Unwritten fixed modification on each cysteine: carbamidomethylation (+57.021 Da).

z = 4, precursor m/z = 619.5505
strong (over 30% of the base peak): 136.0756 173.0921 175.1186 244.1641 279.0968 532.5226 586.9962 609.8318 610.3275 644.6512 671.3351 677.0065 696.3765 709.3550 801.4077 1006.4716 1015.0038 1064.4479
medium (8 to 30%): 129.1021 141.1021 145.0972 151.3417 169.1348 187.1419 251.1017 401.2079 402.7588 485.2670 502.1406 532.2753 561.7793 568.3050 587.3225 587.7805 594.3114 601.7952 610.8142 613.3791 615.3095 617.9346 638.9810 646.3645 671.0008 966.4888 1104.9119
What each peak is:
  175.1186 y1+
  801.4077 y7+
  401.2079 y7++
  561.7793 y10++
  644.6512 y17+++
  1015.0038 y18++
  677.0065 y18+++
  709.3550 y19+++
  279.0968 b2+
  251.1017 a2+
  136.0756 imm. Y
Top candidate: YDAPPPTLHHHSPHSPHSPHAR
Probability correct: 90%
Other candidates: none close
Modifications: none
Calculated mass: 2474.1741 Da
Intensity explained: 36%
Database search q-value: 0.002
Order not shown by the fragments: Y1-D2, P6-S12, P13-S15, P16-A21

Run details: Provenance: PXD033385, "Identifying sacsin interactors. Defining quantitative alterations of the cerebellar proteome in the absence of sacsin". Species in the dataset: Homo sapiens and Mus musculus. The sample: strain: C57BL/6; material: cerebellum; genotype: wild type; extract: whole tissue lysate (8 M urea); method: Orbitrap Exploris 480. Digestion: trypsin. The fragmentation method was HCD.